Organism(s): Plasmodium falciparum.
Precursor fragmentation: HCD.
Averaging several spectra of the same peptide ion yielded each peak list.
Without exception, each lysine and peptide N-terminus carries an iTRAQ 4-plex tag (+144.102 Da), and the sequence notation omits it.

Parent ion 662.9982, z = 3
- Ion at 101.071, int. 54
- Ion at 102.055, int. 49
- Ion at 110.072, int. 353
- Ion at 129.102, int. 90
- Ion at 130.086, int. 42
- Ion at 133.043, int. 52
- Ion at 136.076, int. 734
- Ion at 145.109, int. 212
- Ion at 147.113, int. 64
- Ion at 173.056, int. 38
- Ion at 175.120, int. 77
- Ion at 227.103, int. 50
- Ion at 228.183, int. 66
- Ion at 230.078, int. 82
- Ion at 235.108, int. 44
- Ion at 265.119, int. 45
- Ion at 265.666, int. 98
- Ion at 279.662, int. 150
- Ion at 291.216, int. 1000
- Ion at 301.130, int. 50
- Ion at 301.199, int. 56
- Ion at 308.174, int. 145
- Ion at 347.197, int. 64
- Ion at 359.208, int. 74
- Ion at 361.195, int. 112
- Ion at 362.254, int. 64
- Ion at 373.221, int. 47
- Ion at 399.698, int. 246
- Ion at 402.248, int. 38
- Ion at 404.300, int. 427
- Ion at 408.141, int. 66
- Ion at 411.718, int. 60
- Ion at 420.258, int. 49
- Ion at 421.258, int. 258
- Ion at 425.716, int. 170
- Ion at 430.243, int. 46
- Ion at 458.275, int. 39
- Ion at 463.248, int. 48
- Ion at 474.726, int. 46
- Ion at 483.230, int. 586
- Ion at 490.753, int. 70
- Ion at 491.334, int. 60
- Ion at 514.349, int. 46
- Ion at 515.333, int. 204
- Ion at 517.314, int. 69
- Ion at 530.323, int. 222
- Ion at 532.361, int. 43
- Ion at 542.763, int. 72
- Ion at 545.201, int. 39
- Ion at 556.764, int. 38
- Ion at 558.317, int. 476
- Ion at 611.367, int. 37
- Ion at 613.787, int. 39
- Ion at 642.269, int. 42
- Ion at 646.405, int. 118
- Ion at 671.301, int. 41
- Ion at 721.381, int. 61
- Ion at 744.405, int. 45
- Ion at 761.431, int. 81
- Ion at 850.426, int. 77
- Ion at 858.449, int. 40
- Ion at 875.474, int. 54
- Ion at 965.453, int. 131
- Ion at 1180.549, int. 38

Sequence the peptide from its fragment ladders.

The 3+ precursor ion, m/z 662.9982, has neutral mass 1985.973 Da.

The y series goes from the C-terminus, and its starting value is water plus a proton (19.018):
y1 291.216: +272.198 = K(+144.10)
y2 404.300: +113.084 = L/I
y3 532.361: +128.061 = Q
y4 646.405: +114.044 = N
y5 761.431: +115.026 = D
y6 875.474: +114.043 = N
Intact peptide (MH+) less the final y ion: 1111.51 = residues left unassigned

b ladder from the N-terminus, baseline proton = 1.007:
b1 308.174: +307.167 = Y with the terminal +144.10
b2 421.258: +113.084 = L/I
b3 558.317: +137.059 = H
b4 721.381: +163.064 = Y
b5 850.426: +129.045 = E
b6 965.453: +115.027 = D

Across the two ladders, b 965.453 to the complement of y 875.474: 147.06 = F

It matches YIHYEDFNDNQIK, which is 1985.973 Da by calculation. Note that the steps do not separate L from I.

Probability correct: 99%
Assigned peaks:
101.071 imm Q
102.055 imm E
110.072 imm H
136.076 imm Y
145.109 intact tag
230.078 int. ND
279.662 b3++
291.216 y1
301.130 int. HY
308.174 b1
361.195 b4++
404.300 y2
408.141 int. YED
421.258 b2
425.716 b5++
483.230 b6++
514.349 y3-H2O
515.333 y3-NH3
530.323 a3
532.361 y3
545.201 int. HYED
556.764 b7++
558.317 b3
613.787 b8++
646.405 y4
671.301 b9++
721.381 b4
744.405 y5-NH3
761.431 y5
850.426 b5
858.449 y6-NH3
875.474 y6
965.453 b6